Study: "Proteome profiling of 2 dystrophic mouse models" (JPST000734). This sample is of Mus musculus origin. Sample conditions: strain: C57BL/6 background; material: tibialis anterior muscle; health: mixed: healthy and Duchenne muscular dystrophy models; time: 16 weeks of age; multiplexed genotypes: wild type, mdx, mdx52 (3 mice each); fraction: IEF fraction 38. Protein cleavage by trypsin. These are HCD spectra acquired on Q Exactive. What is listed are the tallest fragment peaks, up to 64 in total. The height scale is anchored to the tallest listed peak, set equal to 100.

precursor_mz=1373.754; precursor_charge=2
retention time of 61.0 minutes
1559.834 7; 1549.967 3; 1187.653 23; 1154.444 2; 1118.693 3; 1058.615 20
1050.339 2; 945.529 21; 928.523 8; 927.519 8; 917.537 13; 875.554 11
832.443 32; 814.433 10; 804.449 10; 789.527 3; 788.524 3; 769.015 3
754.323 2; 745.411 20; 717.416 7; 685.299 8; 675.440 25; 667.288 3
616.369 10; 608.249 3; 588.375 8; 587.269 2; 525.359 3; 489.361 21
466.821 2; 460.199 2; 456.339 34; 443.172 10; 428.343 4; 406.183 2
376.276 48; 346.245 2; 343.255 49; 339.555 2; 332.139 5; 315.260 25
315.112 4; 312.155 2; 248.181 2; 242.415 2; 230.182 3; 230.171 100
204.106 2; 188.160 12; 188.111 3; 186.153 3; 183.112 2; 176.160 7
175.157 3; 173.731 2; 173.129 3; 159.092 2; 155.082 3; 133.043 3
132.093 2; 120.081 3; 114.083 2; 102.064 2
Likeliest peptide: [TMT6plex]-LLC[Carbamidomethyl]ESLLEPGC[Carbamidomethyl]QLESLWIK[TMT6plex] (prob. 99%)
Chemical formula: C118[13C]8H206N26[15N]2O35S2
Share of listed intensity explained: 85%
Bonds covered: 13 of 18
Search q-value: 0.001
Source protein: Ribonuclease inhibitor (Rnh1, Q91VI7)
Location: 298-316
Species: Mus musculus
Measured neutral mass: 2745.493 Da
Order taken from the database: P9-E14
Fragment matches: 133.04 [imm C(cam)]; 155.08 [int PG]; 159.09 [imm W]; 230.17 [intact tag]; 315.11 [int PGC[Carbamidomethyl]]; 315.26 [a(1)]; 343.26 [b(1)]; 376.28 [y(1)]; 428.34 [a(2)]; 443.17 [int PGC[Carbamidomethyl]Q]; 456.34 [b(2)]; 489.36 [y(2)]; 588.38 [a(3)]; 616.37 [b(3)]; 675.44 [y(3)]; 685.30 [int PGC[Carbamidomethyl]QLE]; 717.42 [a(4)]; 745.41 [b(4)]; 788.52 [y(4)]; 804.45 [a(5)]; 814.43 [b(5)-H2O]; 832.44 [b(5)]; 875.55 [y(5)]; 917.54 [a(6)]; 927.52 [b(6)-H2O]; 928.52 [b(6)-H2O isotope]; 945.53 [b(6)]; 1058.62 [b(7)]; 1187.65 [b(8)]; 1559.83 [y(11)]